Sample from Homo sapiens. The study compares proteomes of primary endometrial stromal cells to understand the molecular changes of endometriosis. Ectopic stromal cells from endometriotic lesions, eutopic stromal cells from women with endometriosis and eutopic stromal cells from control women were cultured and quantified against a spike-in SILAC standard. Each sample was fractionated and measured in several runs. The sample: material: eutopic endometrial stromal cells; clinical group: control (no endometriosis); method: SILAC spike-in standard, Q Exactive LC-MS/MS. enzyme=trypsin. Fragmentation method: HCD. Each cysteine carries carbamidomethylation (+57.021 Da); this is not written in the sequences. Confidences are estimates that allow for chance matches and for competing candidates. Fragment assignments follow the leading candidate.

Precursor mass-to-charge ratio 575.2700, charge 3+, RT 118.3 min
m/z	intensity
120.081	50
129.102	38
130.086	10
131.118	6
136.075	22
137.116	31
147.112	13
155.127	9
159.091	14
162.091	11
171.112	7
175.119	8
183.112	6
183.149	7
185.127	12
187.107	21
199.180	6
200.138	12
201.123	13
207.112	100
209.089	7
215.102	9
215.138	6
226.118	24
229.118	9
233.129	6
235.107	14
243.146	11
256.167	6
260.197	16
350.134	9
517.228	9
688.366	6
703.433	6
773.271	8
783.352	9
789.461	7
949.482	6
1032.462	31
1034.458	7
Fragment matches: 147.11: y1 +K, 260.20: y2 +L, 1032.46: y9, 235.11: b2 +SF, 350.13: b3 +D, 129.10: y1-H2O, 130.09: y1-NH3, 207.11: a2, 187.11: int. DV-CO, 201.12: int. EV-CO, 215.10: int. DV, 229.12: int. EV, 243.15: int. NK, 120.08: immonium F
Interpretation: SFDVNKPGCEVDDLK at M+1 (80%) / SFDVN[+0.9840]KPGCEVDDLK (10%)
Either deamidation, or the instrument picked a heavier isotope.
Measured neutral mass: 1722.788 Da (M+1 peak)